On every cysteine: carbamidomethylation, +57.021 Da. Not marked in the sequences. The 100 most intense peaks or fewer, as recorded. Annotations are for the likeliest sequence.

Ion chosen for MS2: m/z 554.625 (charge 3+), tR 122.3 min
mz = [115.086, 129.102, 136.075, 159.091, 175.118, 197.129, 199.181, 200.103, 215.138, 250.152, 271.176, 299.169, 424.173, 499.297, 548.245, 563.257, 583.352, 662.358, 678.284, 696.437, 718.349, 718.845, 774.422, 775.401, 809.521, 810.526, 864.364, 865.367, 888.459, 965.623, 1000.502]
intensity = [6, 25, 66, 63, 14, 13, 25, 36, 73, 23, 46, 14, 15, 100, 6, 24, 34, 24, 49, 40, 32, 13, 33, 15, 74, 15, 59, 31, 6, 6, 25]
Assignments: 175.118 y1, 499.297 y4, 250.152 y4++, 662.358 y5, 888.459 y7, 718.349 y11++, 774.422 b6, 1000.502 b8, 199.181 a2, 548.245 internal ERFD, 136.075 Imm-Y, 718.845 y11++ M+1
Peptide matches:
1. IIERFDPEYPQVR, strong
Modifications: none
Formula: C76H116N20O22
Calculated mass: 1660.8573 Da
Protein match: NAD-specific glutamate dehydrogenase (gdhB, Q88L55)
Protein positions: 66-78
Protein's organism: Pseudomonas putida
Precursor neutral mass: 1660.853 Da
Residues the ladder does not order: E3-D6, P7-E8, P10-V12
Probable co-eluting peptide: AAGVLLSVHLK [z=2] - 200.103 b3, 299.169 b4, 583.352 y5, 696.437 y6, 809.521 y7

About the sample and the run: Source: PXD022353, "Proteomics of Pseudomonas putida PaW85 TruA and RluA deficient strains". The specimen is from Pseudomonas putida KT2440. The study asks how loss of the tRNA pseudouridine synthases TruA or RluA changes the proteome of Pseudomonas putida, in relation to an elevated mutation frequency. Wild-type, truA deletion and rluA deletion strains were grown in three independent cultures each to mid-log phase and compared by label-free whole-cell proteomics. Experimental condition: strain: PaW85 (KT2440 isogenic); material: whole cells; genotype: rluA deletion; medium: M9 glucose + casamino acids; time: mid-log phase. The digestion used trypsin. Measurements were performed with LTQ Orbitrap XL as the instrument.